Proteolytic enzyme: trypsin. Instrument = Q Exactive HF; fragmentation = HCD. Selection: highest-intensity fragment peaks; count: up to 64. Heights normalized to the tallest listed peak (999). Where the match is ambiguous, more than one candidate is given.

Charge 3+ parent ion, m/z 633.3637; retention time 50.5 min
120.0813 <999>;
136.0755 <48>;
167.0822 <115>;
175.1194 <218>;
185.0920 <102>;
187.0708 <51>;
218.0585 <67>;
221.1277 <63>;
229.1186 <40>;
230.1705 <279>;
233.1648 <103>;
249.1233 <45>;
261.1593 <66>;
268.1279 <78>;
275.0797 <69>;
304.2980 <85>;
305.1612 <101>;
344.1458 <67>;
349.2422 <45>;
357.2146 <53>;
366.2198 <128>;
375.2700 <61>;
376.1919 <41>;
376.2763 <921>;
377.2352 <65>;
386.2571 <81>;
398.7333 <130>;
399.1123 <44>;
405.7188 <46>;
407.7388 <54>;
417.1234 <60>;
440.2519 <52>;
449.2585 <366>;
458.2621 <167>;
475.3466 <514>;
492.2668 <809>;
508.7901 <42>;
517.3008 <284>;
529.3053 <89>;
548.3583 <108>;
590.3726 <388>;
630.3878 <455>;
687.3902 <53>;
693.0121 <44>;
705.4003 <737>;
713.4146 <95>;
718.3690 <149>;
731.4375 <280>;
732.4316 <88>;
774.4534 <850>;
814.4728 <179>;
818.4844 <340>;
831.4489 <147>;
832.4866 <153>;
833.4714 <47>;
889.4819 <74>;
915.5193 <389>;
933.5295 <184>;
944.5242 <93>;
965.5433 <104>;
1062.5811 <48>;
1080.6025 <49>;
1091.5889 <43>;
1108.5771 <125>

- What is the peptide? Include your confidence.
  (tmt)-GVMLTTTFLDDVK(tmt)
Chance of being right: 0.99

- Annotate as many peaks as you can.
  120.0813 F immonium, 376.2763 y1+, 705.4003 y4+, 475.3466 y2+, 630.3878 b4+, 915.5193 b7-H2O+, 590.3726 y3+, 818.4844 y5+, 517.3008 b3+, 731.4375 b5+, 230.1705 cleaved tag, 933.5295 b7+, 814.4728 b6-H2O+, 832.4866 b6+, 965.5433 y6+, 233.1648 internal-FL-CO, 713.4146 b5-H2O+, 386.2571 b2+, 344.1458 internal-LDD, 261.1593 internal-FL, 221.1277 internal-TF-CO, 687.3902 y4-H2O+, 1080.6025 b8+, 1062.5811 b8-H2O+, 249.1233 internal-TF, 229.1186 internal-LD